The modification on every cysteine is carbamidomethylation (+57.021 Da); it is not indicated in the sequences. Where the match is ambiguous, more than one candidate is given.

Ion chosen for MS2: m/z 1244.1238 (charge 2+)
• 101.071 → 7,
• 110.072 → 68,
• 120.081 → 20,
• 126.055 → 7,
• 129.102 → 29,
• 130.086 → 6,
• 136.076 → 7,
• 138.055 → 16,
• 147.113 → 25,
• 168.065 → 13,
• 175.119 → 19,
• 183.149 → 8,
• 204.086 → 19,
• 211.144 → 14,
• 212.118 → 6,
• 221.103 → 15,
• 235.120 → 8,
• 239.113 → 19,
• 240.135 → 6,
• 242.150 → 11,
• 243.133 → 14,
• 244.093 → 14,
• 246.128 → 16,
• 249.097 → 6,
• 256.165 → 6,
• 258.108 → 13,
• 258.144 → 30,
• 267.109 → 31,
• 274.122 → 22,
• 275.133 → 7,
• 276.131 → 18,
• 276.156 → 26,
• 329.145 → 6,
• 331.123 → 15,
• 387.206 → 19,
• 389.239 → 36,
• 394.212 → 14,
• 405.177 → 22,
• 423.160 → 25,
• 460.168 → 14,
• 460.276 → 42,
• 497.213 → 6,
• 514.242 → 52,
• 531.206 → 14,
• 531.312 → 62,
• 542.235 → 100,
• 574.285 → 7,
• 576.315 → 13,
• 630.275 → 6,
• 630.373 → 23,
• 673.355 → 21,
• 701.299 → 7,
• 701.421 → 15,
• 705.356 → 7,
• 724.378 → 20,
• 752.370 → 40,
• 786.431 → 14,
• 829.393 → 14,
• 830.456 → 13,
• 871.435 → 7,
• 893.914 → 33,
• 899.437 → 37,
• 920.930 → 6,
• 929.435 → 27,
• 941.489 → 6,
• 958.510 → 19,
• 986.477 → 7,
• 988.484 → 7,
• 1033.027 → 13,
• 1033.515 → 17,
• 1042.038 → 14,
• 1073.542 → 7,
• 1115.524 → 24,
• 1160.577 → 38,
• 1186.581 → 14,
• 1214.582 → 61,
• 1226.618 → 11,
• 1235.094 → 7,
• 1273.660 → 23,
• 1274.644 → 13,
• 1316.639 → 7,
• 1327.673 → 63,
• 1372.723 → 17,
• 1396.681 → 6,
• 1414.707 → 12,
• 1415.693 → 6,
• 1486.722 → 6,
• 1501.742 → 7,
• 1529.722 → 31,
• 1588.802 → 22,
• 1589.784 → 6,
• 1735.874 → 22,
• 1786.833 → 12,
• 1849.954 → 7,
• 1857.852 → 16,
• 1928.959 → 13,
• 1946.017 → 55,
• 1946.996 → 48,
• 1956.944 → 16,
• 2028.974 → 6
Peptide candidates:
1. FQEHPIFSEVISDQEAVAAIEK (firm)
Modified residues: none
Formula: C112H171N27O37
Theoretical neutral mass: 2486.2329 Da
Backbone bonds with an ion: 19 of 21
Source protein: L-serine dehydratase/L-threonine deaminase (SDS, P20132)
Residues: 236-257
Order not shown by the fragments: F1-Q2, P5-I6
Fragment annotation:
- 147.113: y1
- 276.156: y2
- 389.239: y3
- 460.276: y4
- 531.312: y5
- 630.373: y6
- 701.421: y7
- 830.456: y8
- 958.510: y9
- 1073.542: y10
- 1160.577: y11
- 1273.660: y12
- 1372.723: y13
- 1588.802: y15
- 1735.874: y16
- 1946.017: y18
- 1042.038: y19^2
- 276.131: b2
- 405.177: b3
- 542.235: b4
- 752.370: b6
- 899.437: b7
- 986.477: b8
- 1115.524: b9
- 1214.582: b10
- 1327.673: b11
- 1414.707: b12
- 1529.722: b13
- 829.393: b14^2
- 1786.833: b15
- 893.914: b15^2
- 1857.852: b16
- 929.435: b16^2
- 1956.944: b17
- 129.102: y1-H2O
- 130.086: y1-NH3
- 258.144: y2-H2O
- 941.489: y9-NH3
- 1928.959: y18-NH3
- 1033.027: y19-H2O^2
- 1033.515: y19-NH3^2
- 1396.681: b12-H2O
- 920.930: b16-NH3^2
- 514.242: a4
- 724.378: a6
- 1186.581: a10
- 183.149: int PI-CO
- 211.144: int PI
- 235.120: int HP
- 239.113: int EH-CO
- 242.150: int AVA
- 243.133: int IE
- 244.093: int DQ
- 249.097: int EH-H2O
- 256.165: int AAI
- 258.108: int QE
- 267.109: int EH
- 329.145: int QEA
- 331.123: int SDQ
- 460.168: int SDQE
- 574.285: int PIFSE
- 673.355: int PIFSEV
- 101.071: imm. Q
- 110.072: imm. H
- 120.081: imm. F

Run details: The sample is from Homo sapiens. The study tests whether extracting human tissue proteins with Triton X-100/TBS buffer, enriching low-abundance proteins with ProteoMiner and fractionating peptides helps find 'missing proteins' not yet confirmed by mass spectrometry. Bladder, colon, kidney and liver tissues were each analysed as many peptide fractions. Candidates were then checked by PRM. Conditions of this sample: material: liver tissue; method: LC-MS/MS, Q Exactive HF. Fragmentation was carried out by HCD.